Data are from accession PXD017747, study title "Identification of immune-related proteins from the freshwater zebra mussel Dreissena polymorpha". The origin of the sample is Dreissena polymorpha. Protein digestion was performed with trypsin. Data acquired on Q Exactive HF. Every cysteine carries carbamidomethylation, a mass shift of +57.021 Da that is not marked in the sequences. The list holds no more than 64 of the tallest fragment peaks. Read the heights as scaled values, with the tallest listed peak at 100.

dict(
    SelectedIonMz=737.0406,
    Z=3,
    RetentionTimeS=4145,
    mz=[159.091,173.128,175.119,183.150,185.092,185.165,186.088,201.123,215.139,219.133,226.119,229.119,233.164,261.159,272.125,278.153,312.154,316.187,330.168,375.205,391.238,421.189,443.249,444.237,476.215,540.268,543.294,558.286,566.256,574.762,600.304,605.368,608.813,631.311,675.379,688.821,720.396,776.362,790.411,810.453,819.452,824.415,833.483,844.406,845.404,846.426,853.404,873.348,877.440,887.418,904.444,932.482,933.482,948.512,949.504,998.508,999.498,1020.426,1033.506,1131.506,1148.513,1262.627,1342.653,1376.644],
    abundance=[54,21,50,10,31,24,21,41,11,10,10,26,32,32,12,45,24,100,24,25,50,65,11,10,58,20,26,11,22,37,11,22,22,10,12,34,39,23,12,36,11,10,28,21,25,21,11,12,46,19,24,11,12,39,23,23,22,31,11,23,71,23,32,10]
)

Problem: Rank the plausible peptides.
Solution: KFIRDEDEDLDLDTILMK
Conf.: 0.99
Could also be: n/a

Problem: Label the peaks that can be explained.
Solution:
* 278.15 = y2
* 391.24 = y3
* 605.37 = y5
* 720.40 = y6
* 833.48 = y7
* 948.51 = y8
* 904.44 = b7
* 1033.51 = b8
* 1148.51 = b9
* 574.76 = b9 2+
* 631.31 = b10 2+
* 1376.64 = b11
* 688.82 = b11 2+
* 853.40 = b14 2+
* 887.42 = b7-NH3
* 1131.51 = b9-NH3
* 566.26 = b9-NH3 2+
* 844.41 = b14-H2O 2+
* 312.15 = internal-LDT-H2O
* 330.17 = internal-LDT
* 443.25 = internal-LDTI

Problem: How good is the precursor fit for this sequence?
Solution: Computed m/z 737.0401, giving +0.7 ppm error.

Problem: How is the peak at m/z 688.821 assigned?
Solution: Peak at m/z 688.821, assigned b11 2+: the first 11 residues (KFIRDEDEDLD), charge 2+.

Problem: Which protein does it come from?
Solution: Golgi apparatus protein 1 (DPMN_176570, A0A9D4EBJ9), residues 706 to 723 (shared; other genes: 1).

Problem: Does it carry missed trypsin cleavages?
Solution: Cleavage was missed after K1 and R4, for a total of 2.